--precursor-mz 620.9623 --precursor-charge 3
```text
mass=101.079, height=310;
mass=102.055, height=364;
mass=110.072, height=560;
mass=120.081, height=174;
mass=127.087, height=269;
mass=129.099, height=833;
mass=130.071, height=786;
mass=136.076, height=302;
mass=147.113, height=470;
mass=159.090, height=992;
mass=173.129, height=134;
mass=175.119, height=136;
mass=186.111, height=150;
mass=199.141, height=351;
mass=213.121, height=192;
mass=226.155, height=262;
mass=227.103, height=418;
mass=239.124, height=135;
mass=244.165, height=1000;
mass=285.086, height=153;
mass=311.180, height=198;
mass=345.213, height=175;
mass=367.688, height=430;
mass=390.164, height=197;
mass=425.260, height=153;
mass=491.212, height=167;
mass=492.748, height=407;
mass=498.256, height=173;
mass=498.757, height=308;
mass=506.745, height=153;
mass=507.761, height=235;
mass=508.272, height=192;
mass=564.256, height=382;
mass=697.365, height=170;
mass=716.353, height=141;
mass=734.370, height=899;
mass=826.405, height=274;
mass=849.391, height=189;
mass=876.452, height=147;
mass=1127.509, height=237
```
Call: [Carbamidomethyl]-RPKEEEWDPEYTPK
Estimated confidence: very low
Alternatives: RPKEE[Carbamidomethyl]EWDPEYTPK (very low); RPKE[Carbamidomethyl]EEWDPEYTPK (very low); RPK[Carbamidomethyl]EEEWDPEYTPK (very low)
Too few site-determining ions to place the modification firmly.
Measured neutral mass: 1859.865 Da
Identified fragments for the first candidate: immonium E (102.055), immonium Y (136.076), y1 (147.113), immonium W (159.090), y2-H2O (226.155), internal PE (227.103), y2 (244.165), b2 (311.180), y3 (345.213), y6²⁺ (367.688), internal PEY (390.164), internal PEYT (491.212), b7²⁺ (506.745), y4 (508.272), b8²⁺ (564.256), b5 (697.365), y6-H2O (716.353), y6 (734.370), b6 (826.405), y7 (849.391), b8 (1127.509)

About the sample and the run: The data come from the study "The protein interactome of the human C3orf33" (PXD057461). Sample from Homo sapiens. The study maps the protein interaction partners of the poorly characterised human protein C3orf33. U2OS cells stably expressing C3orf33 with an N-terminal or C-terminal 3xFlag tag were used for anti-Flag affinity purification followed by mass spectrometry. Recorded for this sample: strain: U2OS; material: cells; genotype: stable expression of 3xFlag-tagged C3orf33; treatment: anti-Flag affinity purification; medium: DMEM high glucose with 10% FBS; extract: anti-Flag bead eluate (3xFlag peptide competition). Digested with trypsin. Spectra from Q Exactive.